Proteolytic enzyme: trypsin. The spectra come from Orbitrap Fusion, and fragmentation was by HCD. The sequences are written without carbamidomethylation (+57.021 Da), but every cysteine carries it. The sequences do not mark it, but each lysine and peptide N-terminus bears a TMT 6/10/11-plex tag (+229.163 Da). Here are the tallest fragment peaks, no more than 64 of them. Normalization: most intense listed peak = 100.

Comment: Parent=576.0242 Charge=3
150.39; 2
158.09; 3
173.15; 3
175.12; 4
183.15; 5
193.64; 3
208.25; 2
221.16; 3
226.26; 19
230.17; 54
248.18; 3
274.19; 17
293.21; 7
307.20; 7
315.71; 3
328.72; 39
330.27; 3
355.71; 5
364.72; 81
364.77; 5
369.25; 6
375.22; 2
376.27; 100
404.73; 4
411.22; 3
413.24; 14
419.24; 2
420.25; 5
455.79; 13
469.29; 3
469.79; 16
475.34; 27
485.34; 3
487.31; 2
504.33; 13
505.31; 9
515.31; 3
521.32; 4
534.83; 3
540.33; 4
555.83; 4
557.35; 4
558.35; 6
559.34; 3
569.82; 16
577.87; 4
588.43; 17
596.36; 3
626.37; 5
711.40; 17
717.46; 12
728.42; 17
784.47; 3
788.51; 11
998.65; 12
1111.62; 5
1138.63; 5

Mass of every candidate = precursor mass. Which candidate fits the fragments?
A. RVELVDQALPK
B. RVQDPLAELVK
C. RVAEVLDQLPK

B, peptide RVQDPLAELVK. Matched fragment ions of the b and y series: 3 for A, 17 for B and 5 for C.

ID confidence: 99%
Identified fragments:
- 376.27: y1
- 364.72: b4^2
- 230.17: intact tag
- 475.34: y2
- 728.42: b4
- 588.43: y3
- 711.40: b4-17
- 469.79: b6^2
- 569.82: b8^2
- 413.24: b5^2
- 717.46: y4
- 998.65: y7
- 788.51: y5
- 505.31: b7^2
- 307.20: b3^2
- 1138.63: b8
- 355.71: b4-18^2
- 626.37: b9^2
- 404.73: b5-17^2
- 193.64: b1^2
- 485.34: b2
- 411.22: int(PLAE)
- 596.36: b3-17